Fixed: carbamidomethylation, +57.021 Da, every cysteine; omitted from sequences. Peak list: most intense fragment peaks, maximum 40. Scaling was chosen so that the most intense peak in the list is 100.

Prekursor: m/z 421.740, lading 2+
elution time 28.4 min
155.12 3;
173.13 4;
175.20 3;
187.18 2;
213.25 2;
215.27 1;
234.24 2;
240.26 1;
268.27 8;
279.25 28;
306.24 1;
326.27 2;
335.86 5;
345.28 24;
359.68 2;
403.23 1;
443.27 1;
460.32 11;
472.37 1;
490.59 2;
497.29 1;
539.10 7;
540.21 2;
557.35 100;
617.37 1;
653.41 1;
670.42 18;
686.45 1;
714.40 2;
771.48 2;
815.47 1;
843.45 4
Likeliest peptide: ATLPDLGR 0.99
Mods: none
Bonds covered: 5 of 7
Peak labels:
557.35	y5
279.25	y5(2+)
345.28	y3
670.42	y6
460.32	y4
268.27	b3-H2O
335.86	y6(2+)
173.13	b2
155.12	b2-H2O
175.20	y1

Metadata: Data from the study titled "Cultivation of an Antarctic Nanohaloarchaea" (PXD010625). Sample details: run type: fraction series; organism: Candidatus Nanohaloarchaeum antarcticus with Halorubrum lacusprofundi (enrichment co-culture); material: cells (whole cell protein extract); extract: SDS-PAGE gel slice, in-gel trypsin digest; fraction: gel slice below 52 kDa. Enzyme: trypsin. The data come from Orbitrap Fusion Lumos. MS2 resolution: low (0.5 m/z tolerance).